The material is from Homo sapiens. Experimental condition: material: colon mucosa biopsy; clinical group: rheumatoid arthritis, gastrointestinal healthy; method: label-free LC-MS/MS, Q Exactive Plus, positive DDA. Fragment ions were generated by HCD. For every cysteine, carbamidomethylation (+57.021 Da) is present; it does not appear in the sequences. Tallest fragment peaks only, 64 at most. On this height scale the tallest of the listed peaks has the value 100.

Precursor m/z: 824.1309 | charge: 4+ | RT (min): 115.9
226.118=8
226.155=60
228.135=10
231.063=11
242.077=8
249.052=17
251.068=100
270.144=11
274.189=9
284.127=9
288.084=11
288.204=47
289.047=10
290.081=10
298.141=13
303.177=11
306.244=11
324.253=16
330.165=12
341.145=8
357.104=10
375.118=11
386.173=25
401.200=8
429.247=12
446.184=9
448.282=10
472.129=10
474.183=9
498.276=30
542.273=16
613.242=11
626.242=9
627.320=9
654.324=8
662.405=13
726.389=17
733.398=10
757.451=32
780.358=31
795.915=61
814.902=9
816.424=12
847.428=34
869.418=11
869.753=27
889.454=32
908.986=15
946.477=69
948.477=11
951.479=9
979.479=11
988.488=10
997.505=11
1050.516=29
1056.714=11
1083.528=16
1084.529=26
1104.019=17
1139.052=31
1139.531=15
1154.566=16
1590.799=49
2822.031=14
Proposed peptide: [Carbamyl]-DSGNDVTDIADDGCPKPPEIAHGYVEHSVR (85%)
PTMs: carbamylation on the N-terminus | Chemical formula: C137H209N41O52S | Explained intensity: 31% | Source protein: Haptoglobin (HP, P00738) | Protein positions: 20-49
Marked peaks: [(946.477, "y8"), (795.915, "y14(2+)"), (1590.799, "y14"), (889.454, "y7"), (498.276, "y4"), (726.389, "y6"), (1154.566, "y10"), (1083.528, "y9"), (542.273, "y9(2+)"), (330.165, "int. TDI"), (288.084, "int. DDG"), (979.479, "y17-H2O(2+)"), (988.488, "y17(2+)"), (627.320, "y5"), (274.189, "y2"), (401.200, "int. TDIA")]